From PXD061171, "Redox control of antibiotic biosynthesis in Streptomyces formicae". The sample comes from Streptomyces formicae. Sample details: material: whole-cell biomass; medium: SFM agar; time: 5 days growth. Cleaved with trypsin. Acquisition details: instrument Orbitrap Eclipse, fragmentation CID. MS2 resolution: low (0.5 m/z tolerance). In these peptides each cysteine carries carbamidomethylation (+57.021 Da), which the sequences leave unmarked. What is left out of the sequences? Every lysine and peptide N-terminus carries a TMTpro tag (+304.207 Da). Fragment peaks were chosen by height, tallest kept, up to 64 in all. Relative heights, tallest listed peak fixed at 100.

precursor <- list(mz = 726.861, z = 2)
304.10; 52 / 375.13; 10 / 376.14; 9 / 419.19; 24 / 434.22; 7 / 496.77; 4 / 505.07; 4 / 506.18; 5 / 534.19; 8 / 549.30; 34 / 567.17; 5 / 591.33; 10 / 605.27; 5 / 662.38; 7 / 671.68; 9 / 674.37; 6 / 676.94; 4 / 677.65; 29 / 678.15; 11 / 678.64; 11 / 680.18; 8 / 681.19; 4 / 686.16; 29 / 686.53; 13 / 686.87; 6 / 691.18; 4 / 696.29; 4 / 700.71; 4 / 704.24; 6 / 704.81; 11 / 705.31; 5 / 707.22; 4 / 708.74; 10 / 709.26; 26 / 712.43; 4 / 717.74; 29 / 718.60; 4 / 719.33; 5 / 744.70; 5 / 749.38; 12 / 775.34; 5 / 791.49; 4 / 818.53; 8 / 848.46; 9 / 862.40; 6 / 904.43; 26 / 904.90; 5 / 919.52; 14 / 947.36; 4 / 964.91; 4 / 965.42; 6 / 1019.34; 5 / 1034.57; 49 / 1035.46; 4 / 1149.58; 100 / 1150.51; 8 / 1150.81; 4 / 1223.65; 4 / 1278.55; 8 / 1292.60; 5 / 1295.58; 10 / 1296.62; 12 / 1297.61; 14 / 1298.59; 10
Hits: {"EDLGVTDDER": "99%"}
Chemical formula: C53[13C]7H98N14[15N]2O25
Calculated mass: 1451.7065 Da
Backbone bonds with an ion: 9 of 9
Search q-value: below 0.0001
From protein: 3-methylmercaptopropionyl-CoA ligase (DmdB) (KY5_3951c, A0A291QB85)
Protein positions: 58-67
Protein's organism: Streptomyces formicae
Marked peaks: {"304.10": "y2", "419.19": "y3", "434.22": "b1", "534.19": "y4", "549.30": "b2", "662.38": "b3", "717.74": "parent-H2O++", "719.33": "b4", "791.49": "y7", "818.53": "b5", "904.43": "y8", "919.52": "b6", "1034.57": "b7", "1035.46": "b7 13C", "1149.58": "b8", "1150.51": "b8 13C", "1278.55": "b9"}